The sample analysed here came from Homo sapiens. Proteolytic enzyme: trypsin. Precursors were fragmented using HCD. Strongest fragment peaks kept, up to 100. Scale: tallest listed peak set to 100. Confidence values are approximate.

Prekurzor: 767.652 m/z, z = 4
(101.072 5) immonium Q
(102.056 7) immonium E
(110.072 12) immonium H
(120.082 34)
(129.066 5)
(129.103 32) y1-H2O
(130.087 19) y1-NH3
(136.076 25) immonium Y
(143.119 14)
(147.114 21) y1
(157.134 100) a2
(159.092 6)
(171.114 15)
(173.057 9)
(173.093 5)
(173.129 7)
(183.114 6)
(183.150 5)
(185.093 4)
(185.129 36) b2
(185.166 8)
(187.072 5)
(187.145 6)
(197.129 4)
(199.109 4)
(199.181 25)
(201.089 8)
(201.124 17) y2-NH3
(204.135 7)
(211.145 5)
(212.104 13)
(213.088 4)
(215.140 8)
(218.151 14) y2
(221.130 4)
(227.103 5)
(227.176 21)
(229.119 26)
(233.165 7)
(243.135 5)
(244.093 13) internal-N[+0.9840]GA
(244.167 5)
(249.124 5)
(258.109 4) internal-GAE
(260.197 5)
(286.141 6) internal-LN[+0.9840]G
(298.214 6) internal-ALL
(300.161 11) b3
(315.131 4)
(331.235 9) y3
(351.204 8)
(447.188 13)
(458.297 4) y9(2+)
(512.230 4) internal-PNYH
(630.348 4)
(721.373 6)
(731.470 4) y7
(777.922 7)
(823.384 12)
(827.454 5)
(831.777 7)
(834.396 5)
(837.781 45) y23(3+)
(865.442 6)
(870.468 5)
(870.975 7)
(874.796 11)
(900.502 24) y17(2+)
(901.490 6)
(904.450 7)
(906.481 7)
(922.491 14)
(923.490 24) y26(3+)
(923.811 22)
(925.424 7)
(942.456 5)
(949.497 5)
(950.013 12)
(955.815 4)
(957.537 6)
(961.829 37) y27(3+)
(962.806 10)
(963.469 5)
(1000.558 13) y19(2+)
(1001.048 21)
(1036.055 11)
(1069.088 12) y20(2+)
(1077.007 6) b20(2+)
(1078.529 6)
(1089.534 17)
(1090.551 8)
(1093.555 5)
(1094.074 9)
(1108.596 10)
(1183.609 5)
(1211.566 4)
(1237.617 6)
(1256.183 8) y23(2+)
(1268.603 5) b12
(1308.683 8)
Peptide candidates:
- ALN[+0.9840]GAEPNYHSLPSARTDEQALLSSILAK (prob. 85%)
Modifications: deamidation on N3
Molecular formula: C133H215N37O46
Share of listed intensity explained: 46%
Bonds covered: 11 of 28
Residues the ladder does not order: A1-L2, G4-E6, P7-Y9, S11-L12, P13-Q20, A21-L22, L23-I26